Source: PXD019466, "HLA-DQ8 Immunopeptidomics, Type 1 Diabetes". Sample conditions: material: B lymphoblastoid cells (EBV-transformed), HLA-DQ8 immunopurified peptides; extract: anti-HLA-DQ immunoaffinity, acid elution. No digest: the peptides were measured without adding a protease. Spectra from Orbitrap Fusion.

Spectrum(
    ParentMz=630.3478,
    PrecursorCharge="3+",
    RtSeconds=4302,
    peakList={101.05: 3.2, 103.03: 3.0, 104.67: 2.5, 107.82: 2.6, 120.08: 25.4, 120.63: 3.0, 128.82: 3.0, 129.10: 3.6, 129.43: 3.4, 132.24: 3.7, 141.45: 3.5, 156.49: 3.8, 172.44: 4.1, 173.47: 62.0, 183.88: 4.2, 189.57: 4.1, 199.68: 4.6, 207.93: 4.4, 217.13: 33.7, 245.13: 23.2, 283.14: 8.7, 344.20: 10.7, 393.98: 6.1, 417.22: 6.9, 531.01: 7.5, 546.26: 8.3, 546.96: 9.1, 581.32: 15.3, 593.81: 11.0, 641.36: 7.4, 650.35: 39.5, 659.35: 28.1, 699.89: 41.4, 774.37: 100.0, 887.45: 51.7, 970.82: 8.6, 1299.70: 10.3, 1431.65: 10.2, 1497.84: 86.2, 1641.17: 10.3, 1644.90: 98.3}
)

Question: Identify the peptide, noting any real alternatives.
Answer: FPFVVLGNKIDLENRQ - 0.99

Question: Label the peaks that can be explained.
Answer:
- 120.08: imm(F)
- 217.13: a2
- 245.13: b2
- 344.20: int(PFV)
- 417.22: y3
- 546.26: y4
- 581.32: y15(3+)
- 593.81: y10(2+)
- 650.35: y11(2+)
- 659.35: y5
- 699.89: y12(2+)
- 774.37: y6
- 887.45: y7
- 1299.70: y11
- 1497.84: y13
- 1644.90: y14